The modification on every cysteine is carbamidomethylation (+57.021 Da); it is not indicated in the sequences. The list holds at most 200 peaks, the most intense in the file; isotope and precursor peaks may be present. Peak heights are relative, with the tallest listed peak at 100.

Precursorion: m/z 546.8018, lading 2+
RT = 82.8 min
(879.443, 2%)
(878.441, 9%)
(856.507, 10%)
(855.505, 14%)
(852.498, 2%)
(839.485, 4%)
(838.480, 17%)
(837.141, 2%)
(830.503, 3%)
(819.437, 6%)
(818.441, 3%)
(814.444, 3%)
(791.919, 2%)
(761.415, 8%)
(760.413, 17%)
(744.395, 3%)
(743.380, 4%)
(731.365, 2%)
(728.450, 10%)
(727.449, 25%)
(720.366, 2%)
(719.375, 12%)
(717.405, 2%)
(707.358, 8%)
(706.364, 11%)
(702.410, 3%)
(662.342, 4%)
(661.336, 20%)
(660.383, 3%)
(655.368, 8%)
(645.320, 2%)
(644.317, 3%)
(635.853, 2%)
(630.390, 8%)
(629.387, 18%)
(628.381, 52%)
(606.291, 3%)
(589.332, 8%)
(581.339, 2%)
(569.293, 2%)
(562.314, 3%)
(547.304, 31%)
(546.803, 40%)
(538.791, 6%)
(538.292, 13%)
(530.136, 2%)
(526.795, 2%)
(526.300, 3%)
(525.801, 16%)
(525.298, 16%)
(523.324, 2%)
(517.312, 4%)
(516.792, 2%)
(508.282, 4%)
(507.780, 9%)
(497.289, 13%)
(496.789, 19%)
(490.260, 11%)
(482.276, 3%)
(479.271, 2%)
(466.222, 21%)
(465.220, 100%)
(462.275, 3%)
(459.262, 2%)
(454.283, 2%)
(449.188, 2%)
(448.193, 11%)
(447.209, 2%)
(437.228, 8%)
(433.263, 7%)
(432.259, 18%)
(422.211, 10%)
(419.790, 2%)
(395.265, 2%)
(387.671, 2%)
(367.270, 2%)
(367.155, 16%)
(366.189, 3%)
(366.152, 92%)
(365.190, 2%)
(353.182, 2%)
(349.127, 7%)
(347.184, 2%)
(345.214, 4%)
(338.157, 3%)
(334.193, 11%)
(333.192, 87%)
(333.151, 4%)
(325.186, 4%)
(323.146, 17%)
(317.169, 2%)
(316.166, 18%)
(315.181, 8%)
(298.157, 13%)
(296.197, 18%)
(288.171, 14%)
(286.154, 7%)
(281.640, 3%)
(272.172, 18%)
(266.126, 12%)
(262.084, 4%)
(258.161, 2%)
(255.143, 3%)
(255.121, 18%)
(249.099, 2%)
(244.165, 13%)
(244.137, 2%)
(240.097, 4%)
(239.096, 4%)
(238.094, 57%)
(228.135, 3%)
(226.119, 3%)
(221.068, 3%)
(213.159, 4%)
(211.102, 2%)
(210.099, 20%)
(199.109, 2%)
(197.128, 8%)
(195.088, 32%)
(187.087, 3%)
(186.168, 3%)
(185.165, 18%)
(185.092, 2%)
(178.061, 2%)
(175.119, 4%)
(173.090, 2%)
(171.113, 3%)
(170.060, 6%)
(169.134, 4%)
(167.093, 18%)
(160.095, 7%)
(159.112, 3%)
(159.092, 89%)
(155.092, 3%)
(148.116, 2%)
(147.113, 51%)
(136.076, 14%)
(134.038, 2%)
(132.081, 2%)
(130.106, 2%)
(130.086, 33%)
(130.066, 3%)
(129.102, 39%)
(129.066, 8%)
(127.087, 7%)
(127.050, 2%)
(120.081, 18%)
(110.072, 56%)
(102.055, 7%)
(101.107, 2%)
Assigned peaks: 101.11 is K immonium, 110.07 is H immonium, 129.10 is y1-H2O, 130.09 is y1-NH3, 130.11 is y1-H2O isotope, 147.11 is y1, 148.12 is y1 isotope, 159.09 is W immonium, 160.10 is W immonium isotope, 169.13 is int. VP-CO, 197.13 is int. VP, 210.10 is a2, 211.10 is a2 isotope, 228.14 is int. QV, 238.09 is b2, 239.10 is b2 isotope, 258.16 is int. VW-CO, 266.13 is int. HQ, 281.64 is b5 2+, 286.15 is int. VW, 296.20 is int. VPV, 315.18 is y2-H2O, 316.17 is y2-NH3, 317.17 is y2-NH3 isotope, 325.19 is int. QVP, 333.19 is y2, 334.19 is y2 isotope, 338.16 is a3, 349.13 is b3-NH3, 365.19 is int. HQV, 366.15 is b3, 367.16 is b3 isotope, 395.27 is int. VPVV, 432.26 is y3, 433.26 is y3 isotope, 437.23 is a4, 447.21 is b4-H2O, 448.19 is b4-NH3, 465.22 is b4, 466.22 is b4 isotope, 482.28 is int. PVVW, 496.79 is y8 2+, 497.29 is y8 2+ isotope, 538.29 is precursor-NH3 2+, 538.79 is precursor-NH3 2+ isotope, 546.80 is precursor 2+, 547.30 is precursor 2+ isotope, 628.38 is y5, 629.39 is y5 isotope, 630.39 is y5 2nd isotope, 644.32 is b6-NH3, 645.32 is b6-NH3 isotope, 661.34 is b6, 662.34 is b6 isotope, 727.45 is y6, 728.45 is y6 isotope, 743.38 is b7-NH3, 760.41 is b7, 761.42 is b7 isotope, 838.48 is y7-NH3, 839.49 is y7-NH3 isotope, 855.51 is y7, 856.51 is y7 isotope
First choice: [Carbamyl]-GHQVPVVWK 90%
PTMs: carbamylation on the N-terminus; Share of listed intensity explained: 70%; Bond coverage: 8 of 8; From protein: Inter-alpha-trypsin inhibitor heavy chain 5 (ITIH5, F7A9P0); Neutral mass: 1091.589 Da; Stretches of unproven order: none

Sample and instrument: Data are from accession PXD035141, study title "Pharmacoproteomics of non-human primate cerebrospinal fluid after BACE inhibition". The sample was sourced from Macaca mulatta. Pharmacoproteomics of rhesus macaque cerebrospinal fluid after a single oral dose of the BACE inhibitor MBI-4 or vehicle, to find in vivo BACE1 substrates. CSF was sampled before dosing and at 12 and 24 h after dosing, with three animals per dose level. Sample details: material: cerebrospinal fluid. The sample was digested using trypsin. MS2 spectra: HCD, acquired on Q Exactive.